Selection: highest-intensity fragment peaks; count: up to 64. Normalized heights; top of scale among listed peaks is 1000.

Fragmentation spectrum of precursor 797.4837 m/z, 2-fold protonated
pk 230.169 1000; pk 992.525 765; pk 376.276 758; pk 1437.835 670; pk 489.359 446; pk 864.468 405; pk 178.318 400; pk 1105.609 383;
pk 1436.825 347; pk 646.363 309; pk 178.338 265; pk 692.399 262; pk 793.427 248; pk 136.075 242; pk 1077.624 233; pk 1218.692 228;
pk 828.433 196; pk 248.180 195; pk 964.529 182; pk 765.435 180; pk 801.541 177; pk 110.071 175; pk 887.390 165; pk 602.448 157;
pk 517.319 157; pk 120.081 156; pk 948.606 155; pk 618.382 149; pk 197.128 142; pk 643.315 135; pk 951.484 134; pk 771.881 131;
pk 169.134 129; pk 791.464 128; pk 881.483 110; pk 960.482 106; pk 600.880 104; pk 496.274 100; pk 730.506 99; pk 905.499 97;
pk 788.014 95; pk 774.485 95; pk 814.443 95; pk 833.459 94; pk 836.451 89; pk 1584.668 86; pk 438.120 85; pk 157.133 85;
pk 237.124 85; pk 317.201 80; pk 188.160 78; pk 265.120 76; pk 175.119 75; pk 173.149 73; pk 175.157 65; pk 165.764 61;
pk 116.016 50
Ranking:
1) (tmt)-SK(lac)EFAQIIK(tmt) 75%
Observed mass: 1592.953 Da
Explained peaks:
ion	m/z
Imm-F	120.081
cleaved tag	230.169
b1	317.201
y1	376.276
y2	489.359
b2	517.319
y3	602.448
b3	646.363
y4	730.506
a4	765.435
b4	793.427
y5	801.541
b5	864.468
y6	948.606
a6	964.529
b6	992.525
b7	1105.609
b8	1218.692

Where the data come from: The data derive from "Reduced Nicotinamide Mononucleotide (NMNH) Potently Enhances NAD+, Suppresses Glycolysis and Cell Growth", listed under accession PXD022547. Origin (species): Homo sapiens. The sample: material: cultured cells. Protease for the digest: trypsin. Instrument = Orbitrap Fusion Lumos; fragmentation = HCD.